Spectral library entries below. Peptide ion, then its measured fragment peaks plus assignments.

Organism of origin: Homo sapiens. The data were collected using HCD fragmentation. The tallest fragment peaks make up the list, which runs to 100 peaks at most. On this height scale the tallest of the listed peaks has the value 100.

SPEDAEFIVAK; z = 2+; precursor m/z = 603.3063
101.071	10	?
102.055	62	Imm-E
104.053	11	?
110.072	19	?
115.087	5	?
119.050	5	?
120.081	51	Imm-F
129.102	41	y1-18
130.050	6	?
130.065	12	?
130.086	20	y1-17
134.045	13	?
136.076	100	?
137.104	9	?
137.116	27	?
143.082	7	?
143.118	10	int. VA-28
144.081	14	?
147.113	47	y1
155.127	17	?
157.097	79	a2
159.077	10	int. DA-28
159.092	17	?
167.081	7	b2-18
171.113	7	int. VA
173.092	7	int. AE-28
173.129	9	?
175.119	12	?
181.097	5	?
185.056	7	?
185.092	67	b2
185.127	21	?
187.072	7	int. DA
187.107	14	?
187.143	11	?
197.129	7	?
199.072	7	?
199.108	30	int. PE-28
200.139	10	y2-18
201.087	8	int. AE
201.123	18	y2-17
213.087	8	?
215.139	15	?
217.082	11	int. ED-28
218.150	44	y2
219.150	9	?
227.068	8	int. ED-18
227.103	21	int. PE
229.118	9	?
235.144	6	?
243.134	6	?
245.076	26	int. ED
249.123	5	?
249.160	5	?
251.101	11	?
265.118	6	?
279.097	7	?
286.139	5	a3
293.080	19	?
296.124	10	b3-18
314.135	15	b3
317.218	27	y3
321.074	10	?
342.129	13	int. PED
349.168	7	?
355.234	15	?
359.193	13	?
429.161	14	b4
430.303	7	y4
472.202	6	?
484.279	18	?
499.255	8	?
550.783	7	y10-18^2
559.790	85	y10^2
577.370	11	y5
583.344	14	?
594.302	11	parent-18^2
594.795	7	parent-17^2
605.327	8	?
621.273	8	?
634.303	6	?
652.320	6	?
687.299	6	?
705.306	7	?
706.418	15	y6
736.344	7	?
746.413	12	?
747.402	5	?
777.458	18	?
805.398	9	?
821.382	6	?
828.368	6	?
861.423	10	?
883.423	13	?
889.407	9	?
892.476	42	y8
894.472	7	?
1003.501	8	y9-18
1021.522	46	y9
1059.441	6	?
Confidence: 0.99

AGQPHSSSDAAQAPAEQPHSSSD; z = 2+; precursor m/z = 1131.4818
161.805	5	?
178.892	5	?
195.752	5	?
235.117	28	int. PH
262.908	7	?
284.775	7	?
491.235	15	b5
514.904	10	?
532.198	12	y5
578.270	10	b6
611.242	12	y6-18
629.252	100	y6
757.319	9	y7
867.355	14	b9
938.385	11	b10
939.375	9	y9-18
952.418	10	?
957.383	9	y9
1003.421	62	y20^2
1009.427	25	b11
1054.447	97	y10
1055.438	30	?
1122.464	35	parent-18^2
1125.476	40	y11
1137.490	42	b12
1166.461	9	?
1208.526	81	b13
1324.575	15	y13
1395.631	15	y14
1430.323	10	?
1623.545	12	?
1633.692	26	b17
2241.741	13	?
Confidence: 0.99

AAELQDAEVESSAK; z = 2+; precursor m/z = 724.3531
115.087	20	a2
129.102	3	y1-18
143.082	58	b2
155.082	5	?
161.746	2	?
169.098	3	?
175.120	4	?
197.129	4	?
201.088	18	int. AE
201.824	3	?
215.139	6	int. EL-28
225.124	5	int. EL-18
242.150	6	int. LQ
243.134	4	int. EL
244.094	3	int. QD
244.130	3	a3
254.114	4	b3-18
272.125	79	b3
284.125	5	?
296.165	4	?
299.062	6	?
305.183	6	y3
312.640	3	?
337.024	5	?
342.163	4	?
353.183	6	?
357.178	5	int. LQD
385.211	20	b4
392.214	19	y4
509.992	18	?
521.256	23	y5
523.246	17	y10-18^2
619.209	5	?
620.326	25	y6
628.287	4	b6
749.368	27	y7
820.409	44	y8
887.679	5	?
888.467	5	?
935.434	100	y9
945.511	4	?
1045.495	5	y10-18
1046.470	33	y10-17
1063.495	56	y10
1176.581	20	y11
Confidence: 0.99

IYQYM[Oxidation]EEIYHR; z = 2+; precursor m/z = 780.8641
129.103	18	?
136.067	4	?
136.076	76	Imm-Y
147.113	6	?
175.119	48	y1
181.061	17	?
181.098	13	?
185.165	12	?
197.093	13	?
199.073	4	?
215.102	5	?
216.098	66	?
229.119	6	?
230.082	4	?
247.109	5	?
249.160	100	a2
256.128	5	?
264.135	12	int. YQ-28
268.129	11	?
275.103	5	?
277.155	45	b2
284.125	11	?
286.139	5	?
292.130	37	int. YQ
292.164	4	?
312.179	45	y2
315.167	15	?
333.214	4	?
351.167	4	?
369.179	28	?
387.188	11	?
405.214	47	b3
419.193	5	?
422.137	18	?
447.190	5	?
455.197	4	int. YQY
461.271	4	?
475.242	76	y3
482.262	22	?
497.225	5	y7^2
500.278	4	?
547.263	5	?
551.182	6	?
568.281	11	b4
571.314	11	?
578.759	13	y8^2
588.328	45	y4
601.783	24	?
602.280	29	?
608.338	9	?
610.789	4	y9-64^2
633.785	54	y9-18^2
634.280	74	y9-17^2
635.271	9	?
642.791	21	y9^2
674.359	4	?
680.224	5	?
692.323	15	y10-64^2
698.289	4	b5-17
703.371	5	?
706.803	15	?
717.371	38	y5
718.364	12	?
724.320	18	y10^2
724.824	22	y10^2+i
739.376	4	?
748.863	30	parent-64^2
761.355	4	?
772.352	6	parent-17^2
827.391	13	?
828.393	18	?
846.410	63	y6
851.942	4	?
883.504	4	?
884.436	5	?
887.453	5	?
888.453	5	?
889.518	23	?
919.448	15	?
929.447	54	y7-64
947.469	17	?
993.448	55	y7
995.017	4	?
995.466	6	?
1003.483	13	?
1012.991	6	?
1061.542	4	?
1062.023	10	?
1092.514	88	y8-64
1094.507	5	?
1139.487	5	y8-17
1156.515	76	y8
1180.564	4	?
1181.563	4	?
1203.545	11	?
1220.574	34	y9-64
1248.609	5	?
1267.541	11	y9-17
1284.571	33	y9
1319.648	13	?
Confidence: 0.99

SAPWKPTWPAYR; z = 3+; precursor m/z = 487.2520
120.080	2	?
125.071	9	?
129.102	11	?
130.064	4	?
131.081	42	a2
132.081	1	?
136.075	1	Imm-Y
141.101	1	int. AP-28
159.076	15	b2
159.091	18	Imm-W
169.096	2	int. AP
170.059	6	?
173.127	2	?
175.118	7	y1
187.085	1	?
197.127	1	?
199.106	1	int. PT
201.085	1	?
201.123	1	?
204.133	1	?
207.113	1	?
216.132	1	?
232.002	1	?
253.638	35	y4^2
255.018	6	?
256.143	22	int. PW-28
256.996	1	?
270.158	2	?
284.138	36	int. PW
296.664	2	?
298.153	14	?
315.181	9	int. WK
317.216	1	?
321.153	1	y2-17
338.178	5	y2
362.698	1	?
367.192	1	?
367.706	2	?
375.706	6	?
376.698	2	?
381.191	1	?
381.693	2	?
384.711	19	?
389.703	10	?
398.708	8	?
409.215	16	y3
412.231	9	int. PWK
428.558	2	?
428.891	3	?
434.562	42	y10^3
445.726	3	y7^2
450.209	2	?
455.966	5	?
464.954	6	?
479.969	1	?
480.278	1	?
489.243	6	y4-17
496.992	8	?
506.269	100	y4
509.775	13	y8^2
513.281	4	int. WKPT
516.313	1	?
541.265	1	?
551.315	5	?
553.291	1	?
592.323	1	?
598.311	2	?
602.813	2	y9^2
610.330	4	int. PWKPT
651.340	15	y10^2
653.358	1	?
667.353	1	b6
671.362	1	?
680.357	3	?
692.347	6	y5
693.340	1	?
714.348	4	?
768.422	1	?
793.394	4	y6
796.407	8	int. PWKPTW
872.428	1	y7-18
873.437	2	?
890.447	83	y7
1018.545	13	y8
1204.603	1	?
Confidence: 0.99